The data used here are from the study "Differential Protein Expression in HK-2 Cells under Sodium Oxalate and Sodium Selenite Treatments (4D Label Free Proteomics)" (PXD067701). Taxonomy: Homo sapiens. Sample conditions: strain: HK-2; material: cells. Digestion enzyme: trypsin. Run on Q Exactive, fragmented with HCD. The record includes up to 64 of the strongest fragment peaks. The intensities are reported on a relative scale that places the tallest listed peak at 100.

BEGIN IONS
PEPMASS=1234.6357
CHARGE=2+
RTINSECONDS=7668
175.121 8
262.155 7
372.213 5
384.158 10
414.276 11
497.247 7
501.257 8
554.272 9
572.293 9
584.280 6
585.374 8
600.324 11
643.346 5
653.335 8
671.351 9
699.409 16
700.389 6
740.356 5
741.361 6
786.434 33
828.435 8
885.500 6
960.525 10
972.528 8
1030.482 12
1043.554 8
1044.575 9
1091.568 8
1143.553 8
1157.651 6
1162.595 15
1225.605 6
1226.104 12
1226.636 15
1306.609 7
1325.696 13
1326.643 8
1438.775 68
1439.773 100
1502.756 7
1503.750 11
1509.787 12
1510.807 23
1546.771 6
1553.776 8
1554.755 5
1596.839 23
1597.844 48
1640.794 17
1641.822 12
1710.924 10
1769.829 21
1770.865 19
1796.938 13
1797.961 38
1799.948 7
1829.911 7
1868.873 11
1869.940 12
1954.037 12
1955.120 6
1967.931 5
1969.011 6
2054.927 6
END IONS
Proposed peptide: KGWEVVESDLYAMNFNPIISR (prob. 0.99)
Modified residues: none | Intensity explained: 42% | Cleavages seen: 12 of 20 | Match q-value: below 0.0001 | Source protein: NAD(P)H dehydrogenase [quinone] 1 (NQO1, P15559) | Protein positions: 33-53 | Taxon: Homo sapiens | Measured neutral mass: 2467.257 Da
Fragment matches:
| m/z | ion |
|---|---|
| 175.12 | y1 |
| 262.16 | y2 |
| 572.29 | b10 2+ |
| 585.37 | y5 |
| 600.32 | b5 |
| 699.41 | y6 |
| 828.44 | b7 |
| 960.53 | y8 |
| 1030.48 | b9 |
| 1091.57 | y9 |
| 1143.55 | b10 |
| 1162.60 | y10 |
| 1225.61 | precursor-H2O 2+ |
| 1226.10 | precursor-NH3 2+ |
| 1306.61 | b11 |
| 1438.78 | y12 |
| 1439.77 | y12 iso1 |
| 1553.78 | y13 |
| 1640.79 | y14 |
| 1769.83 | b15 |